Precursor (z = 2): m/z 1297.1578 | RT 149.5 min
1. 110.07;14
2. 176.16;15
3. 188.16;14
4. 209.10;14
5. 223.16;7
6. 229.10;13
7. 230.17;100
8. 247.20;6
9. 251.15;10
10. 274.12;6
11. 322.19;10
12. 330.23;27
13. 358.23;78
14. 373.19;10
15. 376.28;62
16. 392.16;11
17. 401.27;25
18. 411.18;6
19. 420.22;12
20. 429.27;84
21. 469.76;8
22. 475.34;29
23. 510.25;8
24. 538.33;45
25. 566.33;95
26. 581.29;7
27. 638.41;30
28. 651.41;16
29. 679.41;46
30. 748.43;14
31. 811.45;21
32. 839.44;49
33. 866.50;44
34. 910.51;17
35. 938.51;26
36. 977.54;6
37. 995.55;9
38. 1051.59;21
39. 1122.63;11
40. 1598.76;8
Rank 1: [TMT6plex]-QAHLC[Carbamidomethyl]VLASNC[Carbamidomethyl]DEPMYVK[TMT6plex], probability 99%
PTMs: a TMT 6/10/11-plex tag on the N-terminus, carbamidomethylation on C5, carbamidomethylation on C11 and a TMT 6/10/11-plex tag on K18; Theoretical neutral mass: 2592.2904 Da; Cleavages seen: 13 of 17; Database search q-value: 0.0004; Stretches of unproven order: S9-D12, P14-M15
Labelled peaks: 110.07 [imm. H], 209.10 [internal-AH], 223.16 [internal-HL-CO], 229.10 [internal-PM], 230.17 [cleaved tag], 251.15 [internal-HL], 274.12 [internal-LC[Carbamidomethyl]], 322.19 [internal-AHL], 330.23 [a(1)+], 358.23 [b(1)+], 373.19 [internal-LC[Carbamidomethyl]V], 376.28 [y(1)+], 392.16 [internal-PMY], 401.27 [a(2)+], 411.18 [internal-HLC[Carbamidomethyl]], 429.27 [b(2)+], 475.34 [y(2)+], 510.25 [internal-HLC[Carbamidomethyl]V], 538.33 [a(3)+], 566.33 [b(3)+], 638.41 [y(3)+], 651.41 [a(4)+], 679.41 [b(4)+], 811.45 [a(5)+], 839.44 [b(5)+], 866.50 [y(5)+], 910.51 [a(6)+], 938.51 [b(6)+], 977.54 [y(6)-H2O+], 995.55 [y(6)+], 1051.59 [b(7)+], 1122.63 [b(8)+], 1598.76 [b(12)+]

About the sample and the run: Taxonomy: Mus musculus. Proteolysis was carried out with trypsin. Precursors were fragmented using HCD; instrument: LTQ Orbitrap Elite.